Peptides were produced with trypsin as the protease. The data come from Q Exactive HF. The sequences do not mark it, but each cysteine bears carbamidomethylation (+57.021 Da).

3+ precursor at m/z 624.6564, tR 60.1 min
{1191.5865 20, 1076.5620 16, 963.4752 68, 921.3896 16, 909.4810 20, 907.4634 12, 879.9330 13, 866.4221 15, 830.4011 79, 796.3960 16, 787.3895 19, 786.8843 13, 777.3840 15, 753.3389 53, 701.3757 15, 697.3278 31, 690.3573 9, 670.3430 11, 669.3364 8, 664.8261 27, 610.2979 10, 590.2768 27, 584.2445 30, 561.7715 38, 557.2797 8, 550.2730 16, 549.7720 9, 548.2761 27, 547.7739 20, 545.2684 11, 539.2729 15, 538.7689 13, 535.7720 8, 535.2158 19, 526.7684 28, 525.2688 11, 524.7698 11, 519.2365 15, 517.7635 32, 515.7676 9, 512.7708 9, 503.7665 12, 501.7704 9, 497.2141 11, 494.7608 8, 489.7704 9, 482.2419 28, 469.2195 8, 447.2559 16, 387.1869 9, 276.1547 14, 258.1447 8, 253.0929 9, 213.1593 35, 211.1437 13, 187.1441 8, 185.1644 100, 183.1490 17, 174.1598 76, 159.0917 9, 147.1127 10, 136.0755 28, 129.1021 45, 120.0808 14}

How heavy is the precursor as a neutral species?
Using (m/z − 1.00728) × 3, the mass is 1870.947 Da.

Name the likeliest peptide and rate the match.
LVSPFHDIPLYANEEK
ID confidence: high, 99%

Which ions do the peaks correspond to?
a2 at 185.1644, y14++ at 830.4011, y8 at 963.4752, y6 at 753.3389, y1-H2O at 129.1021, b2 at 213.1593, y8++ at 482.2419, immonium Y at 136.0755, y11++ at 664.8261, y5 at 590.2768, b8 at 909.4810, y10 at 1191.5865, y13++ M+1 at 787.3895, internal-IP-CO at 183.1490, b7 at 796.3960, y9 at 1076.5620, y4 at 519.2365, y7 at 866.4221, immonium F at 120.0808, y2 at 276.1547, y15++ at 879.9330, internal-IP at 211.1437, y13++ at 786.8843, b9++ at 503.7665, internal-PFHD at 497.2141, internal-PFHDI at 610.2979, y1 at 147.1127, y3-H2O at 387.1869, internal-HD at 253.0929, internal-SPFH at 469.2195, y2-H2O at 258.1447, b9-H2O++ at 494.7608

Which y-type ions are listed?
y1, y2, y4, y5, y6, y7, y8, y9, y10, y11, y13, y14 and y15.

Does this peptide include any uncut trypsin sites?
There are none.

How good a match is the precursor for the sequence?
Calc. m/z 624.6561, error +0.5 ppm.